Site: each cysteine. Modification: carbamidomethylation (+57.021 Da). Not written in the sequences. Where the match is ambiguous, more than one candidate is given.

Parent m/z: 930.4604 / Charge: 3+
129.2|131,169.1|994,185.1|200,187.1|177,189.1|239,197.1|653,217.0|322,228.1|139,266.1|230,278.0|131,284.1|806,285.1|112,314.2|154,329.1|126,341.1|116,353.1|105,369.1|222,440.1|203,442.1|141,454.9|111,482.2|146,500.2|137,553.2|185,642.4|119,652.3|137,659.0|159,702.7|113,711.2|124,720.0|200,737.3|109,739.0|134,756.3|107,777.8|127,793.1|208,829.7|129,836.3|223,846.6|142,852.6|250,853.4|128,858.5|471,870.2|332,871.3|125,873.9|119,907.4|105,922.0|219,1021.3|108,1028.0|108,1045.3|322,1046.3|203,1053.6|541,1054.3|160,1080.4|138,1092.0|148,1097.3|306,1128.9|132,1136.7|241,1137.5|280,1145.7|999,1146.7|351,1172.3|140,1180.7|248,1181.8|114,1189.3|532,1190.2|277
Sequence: SEPVSPSPSAIALNNNNNINNNHIMK 90%
Modified residues: none
Chemical formula: C116H189N37O41S
Theoretical neutral mass: 2788.3562 Da
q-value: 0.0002
From protein: SoxNeuro, isoform B (SoxN, M9PCZ7)
Position in protein: 440-465
Taxon: Drosophila melanogaster
Measured neutral mass: 2788.359 Da
Interpreted peaks: 278.0 is y2+; 642.4 is y5+; 756.3 is y6+; 870.2 is y7+; 1097.3 is y9+; 1053.6 is y19++; 702.7 is y19+++; 1145.7 is y21++; 1189.3 is y22++; 793.1 is y22+++; 858.5 is y24+++; 217.0 is b2+; 500.2 is b5+; 1080.4 is y9-NH3+; 871.3 is y7+ M+1

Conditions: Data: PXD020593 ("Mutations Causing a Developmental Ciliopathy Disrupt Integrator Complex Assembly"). The study's record names Drosophila melanogaster and Homo sapiens. Proteolysis was carried out with trypsin. MS used: Orbitrap Fusion. Fragment m/z values are accurate only to about 0.5.